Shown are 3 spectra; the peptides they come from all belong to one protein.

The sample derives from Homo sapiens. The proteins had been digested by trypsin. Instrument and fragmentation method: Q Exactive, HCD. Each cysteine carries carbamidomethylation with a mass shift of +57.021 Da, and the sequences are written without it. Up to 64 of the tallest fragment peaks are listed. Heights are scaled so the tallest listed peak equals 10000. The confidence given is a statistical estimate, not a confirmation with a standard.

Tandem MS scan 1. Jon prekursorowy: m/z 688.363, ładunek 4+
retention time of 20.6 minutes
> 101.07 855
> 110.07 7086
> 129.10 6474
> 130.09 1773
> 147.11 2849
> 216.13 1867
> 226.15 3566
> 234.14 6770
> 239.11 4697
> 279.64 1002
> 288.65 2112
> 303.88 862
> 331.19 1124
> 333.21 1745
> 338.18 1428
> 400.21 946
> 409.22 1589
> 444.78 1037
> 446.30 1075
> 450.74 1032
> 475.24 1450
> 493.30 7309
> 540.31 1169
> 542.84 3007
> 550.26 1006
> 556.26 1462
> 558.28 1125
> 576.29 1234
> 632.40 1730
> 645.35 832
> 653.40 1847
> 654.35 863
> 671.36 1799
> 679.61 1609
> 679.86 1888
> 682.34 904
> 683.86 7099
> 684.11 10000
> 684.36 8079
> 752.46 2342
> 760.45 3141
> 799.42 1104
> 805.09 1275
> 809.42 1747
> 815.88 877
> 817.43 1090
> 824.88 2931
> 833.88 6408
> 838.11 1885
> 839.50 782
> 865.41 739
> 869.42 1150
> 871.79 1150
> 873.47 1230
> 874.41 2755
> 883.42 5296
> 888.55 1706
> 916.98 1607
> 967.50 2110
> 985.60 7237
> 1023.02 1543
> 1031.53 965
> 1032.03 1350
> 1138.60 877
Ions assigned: 101.07 [Q immonium], 110.07 [H immonium], 129.10 [y1-18], 130.09 [y1-17], 147.11 [y1], 216.13 [y2-18], 226.15 [internal PK], 234.14 [y2], 239.11 [b2], 279.64 [b5-18^2], 288.65 [b5^2], 333.21 [y3], 338.18 [b3], 400.21 [b7-18^2], 409.22 [b7^2], 444.78 [y8^2], 446.30 [y4], 450.74 [b8-18^2], 475.24 [b4], 493.30 [y9^2], 540.31 [internal PKQSV], 542.84 [y10^2], 556.26 [b15^3], 558.28 [b5-18], 576.29 [b5], 632.40 [y6], 653.40 [internal PKQSVL], 671.36 [b6-18], 682.34 [b12^2], 683.86 [precursor-18^4], 684.11 [precursor-17^4], 684.36 [precursor-17^4 iso1], 760.45 [y7], 799.42 [b7-18], 805.09 [y22^3], 809.42 [y15^2], 817.43 [b7], 824.88 [b15-18^2], 833.88 [b15^2], 838.11 [y23^3], 871.79 [y24^3], 873.47 [y16^2], 874.41 [b16-18^2], 883.42 [b16^2], 888.55 [y8], 916.98 [y17^2], 967.50 [y18^2], 985.60 [y9], 1023.02 [y19-17^2], 1031.53 [y19^2], 1032.03 [y19^2 iso1], 1138.60 [y21^2]
Likeliest peptide: HTVHTIQTSKDDTSDVPKQSVLVSK
Est. probability: 99%

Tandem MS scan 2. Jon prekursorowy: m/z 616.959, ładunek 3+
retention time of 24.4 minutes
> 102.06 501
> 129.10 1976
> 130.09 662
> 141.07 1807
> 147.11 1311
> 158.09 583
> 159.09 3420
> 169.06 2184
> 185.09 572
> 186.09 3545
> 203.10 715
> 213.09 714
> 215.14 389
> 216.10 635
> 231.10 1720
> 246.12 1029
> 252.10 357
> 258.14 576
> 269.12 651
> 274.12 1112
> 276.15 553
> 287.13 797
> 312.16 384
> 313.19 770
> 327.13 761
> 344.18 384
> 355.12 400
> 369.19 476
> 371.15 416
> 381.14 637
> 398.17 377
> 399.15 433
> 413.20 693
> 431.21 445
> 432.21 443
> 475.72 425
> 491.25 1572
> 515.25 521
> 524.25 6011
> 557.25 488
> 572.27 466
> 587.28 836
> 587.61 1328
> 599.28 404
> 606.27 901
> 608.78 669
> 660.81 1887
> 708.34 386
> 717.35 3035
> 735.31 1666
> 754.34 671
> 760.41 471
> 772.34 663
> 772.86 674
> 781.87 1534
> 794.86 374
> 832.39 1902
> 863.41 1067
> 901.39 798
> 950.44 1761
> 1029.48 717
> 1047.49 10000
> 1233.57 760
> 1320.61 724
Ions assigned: 102.06 [E immonium], 129.10 [y1-18], 130.09 [y1-17], 147.11 [y1], 158.09 [a2], 159.09 [W immonium], 169.06 [b2-17], 185.09 [internal PS], 186.09 [b2], 203.10 [internal TE-28], 213.09 [internal TE-18], 216.10 [internal NT], 231.10 [internal TE], 246.12 [y4^2], 258.14 [y2-18], 269.12 [b3-18], 274.12 [internal SW], 276.15 [y2], 287.13 [b3], 313.19 [internal PSK], 344.18 [internal TEL], 398.17 [b4-18], 399.15 [b4-17], 431.21 [internal TELS], 432.21 [y7^2], 475.72 [y8^2], 491.25 [y4], 515.25 [y9-18^2], 524.25 [y9^2], 557.25 [internal PSKED], 606.27 [y5], 608.78 [y10-17^2], 660.81 [y11^2], 708.34 [y12-18^2], 717.35 [y12^2], 735.31 [y6], 772.86 [y13-18^2], 781.87 [y13^2], 832.39 [y14^2], 863.41 [y7], 950.44 [y8], 1029.48 [y9-18], 1047.49 [y9], 1233.57 [y10], 1320.61 [y11]
Likeliest peptide: ANTELSWPSKEDSQEK
Est. probability: 99%

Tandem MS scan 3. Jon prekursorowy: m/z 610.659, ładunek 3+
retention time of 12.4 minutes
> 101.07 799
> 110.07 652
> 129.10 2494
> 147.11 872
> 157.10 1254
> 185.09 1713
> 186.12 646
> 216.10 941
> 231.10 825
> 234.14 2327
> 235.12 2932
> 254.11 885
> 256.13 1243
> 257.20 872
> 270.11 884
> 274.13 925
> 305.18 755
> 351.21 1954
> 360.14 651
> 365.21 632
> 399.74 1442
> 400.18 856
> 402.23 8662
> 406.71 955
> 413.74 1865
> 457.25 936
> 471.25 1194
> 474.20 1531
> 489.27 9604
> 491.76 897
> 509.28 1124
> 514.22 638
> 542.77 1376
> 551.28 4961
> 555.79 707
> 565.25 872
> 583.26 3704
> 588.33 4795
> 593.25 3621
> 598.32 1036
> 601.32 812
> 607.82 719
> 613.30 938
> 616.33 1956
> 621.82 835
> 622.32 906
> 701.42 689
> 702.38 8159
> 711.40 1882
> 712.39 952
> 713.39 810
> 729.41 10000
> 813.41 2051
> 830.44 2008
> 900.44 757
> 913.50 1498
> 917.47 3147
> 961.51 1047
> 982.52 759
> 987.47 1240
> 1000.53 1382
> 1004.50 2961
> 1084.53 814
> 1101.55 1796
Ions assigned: 101.07 [Q immonium], 129.10 [b2^2], 147.11 [y1], 157.10 [internal PS-28], 185.09 [internal PS], 216.10 [internal SQ], 231.10 [internal ET], 234.14 [y2], 256.13 [internal SPA], 257.20 [b2], 305.18 [y3], 360.14 [internal ETE], 365.21 [b6^2], 400.18 [internal PSSQ], 402.23 [y4], 406.71 [y8-18^2], 413.74 [b7^2], 457.25 [b8^2], 471.25 [y5-18], 489.27 [y5], 491.76 [b9-18^2], 514.22 [internal PSSQN], 542.77 [y11-17^2], 551.28 [y11^2], 555.79 [b10-18^2], 588.33 [y6], 598.32 [b5-18], 607.82 [y12^2], 613.30 [b11-17^2], 616.33 [b5], 621.82 [b11^2], 622.32 [b11^2 iso1], 701.42 [a6], 702.38 [y7], 711.40 [b6-18], 729.41 [b6], 813.41 [y8-17], 830.44 [y8], 900.44 [y9-17], 913.50 [b8], 917.47 [y9], 982.52 [b9-18], 987.47 [y10-17], 1000.53 [b9], 1004.50 [y10], 1084.53 [y11-17], 1101.55 [y11]
Likeliest peptide: KKETELPSSQNVSPASK
Est. probability: 99%

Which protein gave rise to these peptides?
Cardiomyopathy-associated protein 5 (CMYA5, Q8N3K9).